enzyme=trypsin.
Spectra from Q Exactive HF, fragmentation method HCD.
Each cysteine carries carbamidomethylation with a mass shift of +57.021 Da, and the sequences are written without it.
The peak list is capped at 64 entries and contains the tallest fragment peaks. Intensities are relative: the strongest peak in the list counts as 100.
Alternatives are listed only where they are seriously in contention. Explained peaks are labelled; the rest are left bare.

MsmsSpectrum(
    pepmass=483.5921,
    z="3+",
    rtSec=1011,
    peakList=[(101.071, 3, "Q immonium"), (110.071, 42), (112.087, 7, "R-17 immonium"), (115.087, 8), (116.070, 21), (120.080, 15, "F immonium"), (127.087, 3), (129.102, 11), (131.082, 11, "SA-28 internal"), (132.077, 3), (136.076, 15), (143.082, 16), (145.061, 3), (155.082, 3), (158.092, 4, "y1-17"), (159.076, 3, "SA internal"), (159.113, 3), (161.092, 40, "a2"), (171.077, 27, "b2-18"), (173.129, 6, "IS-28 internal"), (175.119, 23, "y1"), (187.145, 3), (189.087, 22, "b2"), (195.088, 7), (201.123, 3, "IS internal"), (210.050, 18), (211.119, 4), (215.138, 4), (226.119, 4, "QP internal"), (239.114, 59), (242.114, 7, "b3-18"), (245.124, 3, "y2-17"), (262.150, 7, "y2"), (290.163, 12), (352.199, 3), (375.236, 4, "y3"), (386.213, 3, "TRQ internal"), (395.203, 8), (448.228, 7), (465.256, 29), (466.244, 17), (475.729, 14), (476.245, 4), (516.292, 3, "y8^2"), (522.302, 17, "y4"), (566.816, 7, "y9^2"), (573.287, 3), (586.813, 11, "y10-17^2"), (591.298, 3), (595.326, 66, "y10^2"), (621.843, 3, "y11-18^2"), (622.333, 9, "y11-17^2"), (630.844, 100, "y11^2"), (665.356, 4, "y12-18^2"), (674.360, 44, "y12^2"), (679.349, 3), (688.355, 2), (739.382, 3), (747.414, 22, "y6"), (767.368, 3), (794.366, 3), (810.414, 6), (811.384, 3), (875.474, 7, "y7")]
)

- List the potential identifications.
  TSAGTRQPQFISR - 0.99

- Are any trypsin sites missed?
  Yes, 1; the enzyme did not cut after R6.